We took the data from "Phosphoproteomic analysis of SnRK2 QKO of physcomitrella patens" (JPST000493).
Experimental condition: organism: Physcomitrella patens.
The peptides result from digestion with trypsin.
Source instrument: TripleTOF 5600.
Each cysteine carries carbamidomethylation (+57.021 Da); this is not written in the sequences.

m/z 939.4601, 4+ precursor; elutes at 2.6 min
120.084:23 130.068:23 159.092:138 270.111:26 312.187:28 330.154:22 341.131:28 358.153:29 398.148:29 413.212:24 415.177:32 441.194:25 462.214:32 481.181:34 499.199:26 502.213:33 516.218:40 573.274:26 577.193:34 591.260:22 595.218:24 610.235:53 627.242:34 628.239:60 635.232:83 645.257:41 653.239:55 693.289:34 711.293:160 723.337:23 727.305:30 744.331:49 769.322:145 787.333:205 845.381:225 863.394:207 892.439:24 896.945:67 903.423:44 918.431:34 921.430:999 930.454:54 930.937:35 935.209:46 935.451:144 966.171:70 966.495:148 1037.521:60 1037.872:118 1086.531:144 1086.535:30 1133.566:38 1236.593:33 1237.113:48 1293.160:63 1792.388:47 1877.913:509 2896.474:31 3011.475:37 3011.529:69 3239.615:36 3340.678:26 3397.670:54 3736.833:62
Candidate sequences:
- GNWGTEVDPTLIQETVEVAKDEEKPAVEVEGEEK - 90%
Chemical formula: C162H256N40O62
Monoisotopic mass: 3753.8109 Da
Share of listed intensity explained: 37%
Cleavages seen: 13 of 33
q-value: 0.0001
Measured neutral mass: 3753.811 Da
Peak annotations:
120.084 23 ?
130.068 23 y2-NH3 2+
159.092 138 imm(W)
270.111 26 ?
312.187 28 ?
330.154 22 a3
341.131 28 b3-NH3
358.153 29 b3
398.148 29 b4-NH3
413.212 24 ?
415.177 32 b4
441.194 25 ?
462.214 32 y4
481.181 34 ?
499.199 26 b5-NH3
502.213 33 internal-KDEE
516.218 40 b5
573.274 26 ?
577.193 34 ?
591.260 22 y5
595.218 24 ?
610.235 53 ?
627.242 34 b6-H2O
628.239 60 b6-NH3
635.232 83 ?
645.257 41 b6
653.239 55 ?
693.289 34 ?
711.293 160 ?
723.337 23 ?
727.305 30 b7-NH3
744.331 49 b7
769.322 145 ?
787.333 205 ?
845.381 225 ?
863.394 207 ?
892.439 24 ?
896.945 67 ?
903.423 44 ?
918.431 34 y8
921.430 999 ?
930.454 54 ?
930.937 35 ?
935.209 46 prec-NH3 4+
935.451 144 ?
966.171 70 y26 3+
966.495 148 ?
1037.521 60 y28 3+
1037.872 118 ?
1086.531 144 y10
1086.535 30 ?
1133.566 38 b21-NH3 2+
1236.593 33 y22 2+
1237.113 48 ?
1293.160 63 y23 2+
1792.388 47 y32 2+
1877.913 509 prec 2+
2896.474 31 y26
3011.475 37 y27
3011.529 69 ?
3239.615 36 y29
3340.678 26 y30
3397.670 54 y31
3736.833 62 ?